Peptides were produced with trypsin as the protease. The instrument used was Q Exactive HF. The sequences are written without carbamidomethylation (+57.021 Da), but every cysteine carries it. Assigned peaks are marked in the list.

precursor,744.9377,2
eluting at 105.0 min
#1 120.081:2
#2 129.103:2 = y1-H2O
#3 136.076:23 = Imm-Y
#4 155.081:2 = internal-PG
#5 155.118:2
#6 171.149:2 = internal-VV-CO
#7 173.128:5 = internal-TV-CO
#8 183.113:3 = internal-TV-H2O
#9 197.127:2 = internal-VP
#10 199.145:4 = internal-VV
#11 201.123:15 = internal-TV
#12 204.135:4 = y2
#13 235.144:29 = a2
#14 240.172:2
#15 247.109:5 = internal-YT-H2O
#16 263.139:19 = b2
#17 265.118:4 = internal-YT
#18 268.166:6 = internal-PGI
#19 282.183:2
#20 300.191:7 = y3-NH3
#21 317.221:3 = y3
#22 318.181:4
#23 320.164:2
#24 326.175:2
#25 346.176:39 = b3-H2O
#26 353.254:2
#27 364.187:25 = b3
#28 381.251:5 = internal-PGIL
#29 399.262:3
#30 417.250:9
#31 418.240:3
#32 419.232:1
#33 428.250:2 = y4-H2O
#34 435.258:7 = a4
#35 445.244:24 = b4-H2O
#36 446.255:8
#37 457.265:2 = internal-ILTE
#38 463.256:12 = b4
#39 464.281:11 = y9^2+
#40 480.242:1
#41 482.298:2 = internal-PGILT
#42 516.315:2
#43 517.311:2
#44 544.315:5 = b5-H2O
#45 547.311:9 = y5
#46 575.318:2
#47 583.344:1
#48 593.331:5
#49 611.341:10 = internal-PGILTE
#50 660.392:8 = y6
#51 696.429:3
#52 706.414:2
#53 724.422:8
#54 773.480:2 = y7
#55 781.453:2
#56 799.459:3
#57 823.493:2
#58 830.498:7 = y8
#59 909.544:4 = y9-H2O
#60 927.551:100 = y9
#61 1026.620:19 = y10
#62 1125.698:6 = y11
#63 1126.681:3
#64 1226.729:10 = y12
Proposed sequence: VYTVVPGILTELGK
Match probability: 99%
Modified residues: none; Precursor error: +0.6 ppm; Intensity explained: 85%; Backbone bonds with an ion: 10 of 13; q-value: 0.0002; Residues the ladder does not order: V1-Y2, T10-E11, G13-K14